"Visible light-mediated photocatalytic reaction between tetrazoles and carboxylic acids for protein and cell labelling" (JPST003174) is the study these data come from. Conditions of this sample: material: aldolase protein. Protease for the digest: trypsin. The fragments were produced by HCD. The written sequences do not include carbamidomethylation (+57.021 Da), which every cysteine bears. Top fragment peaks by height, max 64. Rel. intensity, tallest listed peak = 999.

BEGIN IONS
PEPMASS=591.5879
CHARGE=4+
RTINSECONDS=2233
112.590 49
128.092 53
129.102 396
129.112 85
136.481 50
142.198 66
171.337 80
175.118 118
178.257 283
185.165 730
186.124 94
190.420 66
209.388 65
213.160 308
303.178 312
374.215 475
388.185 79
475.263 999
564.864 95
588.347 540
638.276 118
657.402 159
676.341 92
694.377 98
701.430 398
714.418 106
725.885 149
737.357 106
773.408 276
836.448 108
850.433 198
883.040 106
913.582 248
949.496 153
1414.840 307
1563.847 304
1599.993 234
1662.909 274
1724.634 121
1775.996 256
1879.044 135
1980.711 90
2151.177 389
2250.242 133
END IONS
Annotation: 175.118 -> y1, 303.178 -> y3, 374.215 -> y4, 475.263 -> y5, 588.347 -> y6, 701.430 -> y7, 913.582 -> y9, 564.864 -> y11(2+), 657.402 -> y13(2+), 1414.840 -> y14, 1879.044 -> y18, 2151.177 -> y21, 2250.242 -> y22, 213.160 -> b2, 850.433 -> b8, 949.496 -> b9, 725.885 -> b14(2+), 1563.847 -> b15, 1662.909 -> b16, 1775.996 -> b17, 773.408 -> b15-H2O(2+), 185.165 -> a2, 186.124 -> internal GK, 388.185 -> internal SGKD
Peptide: IVSGKDYSVTANSKLVIITAGAR
Posterior probability: 99%
Modified residues: none | Error: +0.2 ppm | Explained intensity: 75% | Order not fixed by the main ion series: S3-K5, D6-S8, A11-N12, S13-K14, G21-A22